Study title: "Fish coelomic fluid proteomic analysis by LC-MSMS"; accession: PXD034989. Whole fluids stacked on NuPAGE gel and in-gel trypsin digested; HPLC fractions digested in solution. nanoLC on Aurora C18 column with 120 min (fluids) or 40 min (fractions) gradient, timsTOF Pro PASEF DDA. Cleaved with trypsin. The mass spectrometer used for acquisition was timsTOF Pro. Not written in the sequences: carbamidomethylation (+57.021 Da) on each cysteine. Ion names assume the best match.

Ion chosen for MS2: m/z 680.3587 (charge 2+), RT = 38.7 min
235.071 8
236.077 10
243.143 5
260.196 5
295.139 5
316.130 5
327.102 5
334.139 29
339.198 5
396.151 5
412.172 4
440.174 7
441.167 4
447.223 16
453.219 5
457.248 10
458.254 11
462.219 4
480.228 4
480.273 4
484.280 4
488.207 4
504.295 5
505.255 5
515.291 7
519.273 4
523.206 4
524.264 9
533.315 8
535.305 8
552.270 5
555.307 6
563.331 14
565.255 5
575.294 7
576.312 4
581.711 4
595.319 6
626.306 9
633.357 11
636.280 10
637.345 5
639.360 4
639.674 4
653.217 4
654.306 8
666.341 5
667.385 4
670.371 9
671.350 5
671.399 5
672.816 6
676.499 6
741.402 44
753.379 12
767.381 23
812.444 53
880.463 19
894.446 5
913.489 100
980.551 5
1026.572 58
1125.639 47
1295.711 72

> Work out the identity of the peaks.
260.196  y2 +IK
533.315  y4 +CL
670.371  y5 +H
741.402  y6 +A
812.444  y7 +A
913.489  y8 +T
457.248  y8++
1026.572  y9 +L
1125.639  y10 +V
563.331  y10++
235.071  b2 +SM(+15.99)
334.139  b3 +V
447.223  b4 +L
316.130  b3-H2O
555.307  b6-CH4SO
671.350  parent-H2O++
524.264  internal-HCLI

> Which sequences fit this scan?
SM(+15.99)VLTAAHCLIK, 99%

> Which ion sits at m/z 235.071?
The annotation at m/z 235.071 is b2, which stands for the first 2 residues (SM), charge 1+.